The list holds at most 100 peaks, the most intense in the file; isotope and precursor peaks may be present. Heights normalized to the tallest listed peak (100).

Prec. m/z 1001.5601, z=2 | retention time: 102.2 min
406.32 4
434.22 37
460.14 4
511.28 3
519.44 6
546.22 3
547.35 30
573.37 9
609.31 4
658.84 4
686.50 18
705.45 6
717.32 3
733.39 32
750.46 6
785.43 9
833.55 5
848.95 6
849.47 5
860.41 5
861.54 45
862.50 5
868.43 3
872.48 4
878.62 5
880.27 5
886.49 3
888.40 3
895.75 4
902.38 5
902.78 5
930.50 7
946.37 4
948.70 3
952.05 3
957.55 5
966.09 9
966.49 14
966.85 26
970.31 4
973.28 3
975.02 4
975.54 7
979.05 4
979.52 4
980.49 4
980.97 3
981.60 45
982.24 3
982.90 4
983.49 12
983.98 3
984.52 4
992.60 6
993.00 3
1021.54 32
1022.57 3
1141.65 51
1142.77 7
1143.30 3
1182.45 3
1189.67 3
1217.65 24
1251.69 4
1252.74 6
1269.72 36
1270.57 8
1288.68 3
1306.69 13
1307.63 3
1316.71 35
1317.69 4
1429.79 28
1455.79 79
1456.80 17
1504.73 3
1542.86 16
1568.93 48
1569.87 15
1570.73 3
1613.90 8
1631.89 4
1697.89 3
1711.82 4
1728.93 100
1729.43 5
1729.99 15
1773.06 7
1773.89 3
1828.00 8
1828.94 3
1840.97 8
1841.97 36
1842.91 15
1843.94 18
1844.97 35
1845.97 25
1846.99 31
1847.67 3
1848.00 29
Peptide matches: {"(tmtpro)-EIWQC(cam)PVVLLADVR": 0.99}
Modifications: a TMTpro tag on the N-terminus and carbamidomethylation on C5; Elemental formula: C85[13C]7H149N21[15N]2O24S; Monoisotopic mass: 2001.1042 Da; Precursor mass error: +0.7 ppm; Matched intensity: 63%; Backbone bonds with an ion: 12 of 13; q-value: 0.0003; Organism: Streptomyces formicae; Residues the ladder does not order: P6-V7
Matched peaks:
a1+ 406.32
b1+ 434.22
y4+ 460.14
a2+ 519.44
b2+ 547.35
y5+ 573.37
y6+ 686.50
a3+ 705.45
b3+ 733.39
y7+ 785.43
a4+ 833.55
b4+ 861.54
b4+ isotope 862.50
y9+ 981.60
parent-H2O++ 992.60
b5+ 1021.54
b5+ isotope 1022.57
y10+ 1141.65
y10+ isotope 1142.77
a7+ 1189.67
b7+ 1217.65
y11-H2O+ 1251.69
y11-NH3+ 1252.74
y11+ 1269.72
y11+ isotope 1270.57
a8+ 1288.68
b8+ 1316.71
b8+ isotope 1317.69
b9+ 1429.79
y12+ 1455.79
y12+ isotope 1456.80
b10+ 1542.86
y13+ 1568.93
y13+ isotope 1569.87
b11+ 1613.90
b12-NH3+ 1711.82
b12+ 1728.93
b13+ 1828.00
b13+ isotope 1828.94

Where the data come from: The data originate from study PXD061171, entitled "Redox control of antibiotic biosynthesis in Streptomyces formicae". The sample analysed here came from Streptomyces formicae. Experimental condition: material: whole-cell biomass; medium: SFM agar; time: 5 days growth. The digest was prepared with trypsin. Fragmentation by CID; spectra measured on Orbitrap Eclipse. Fragment tolerance: 0.5 m/z.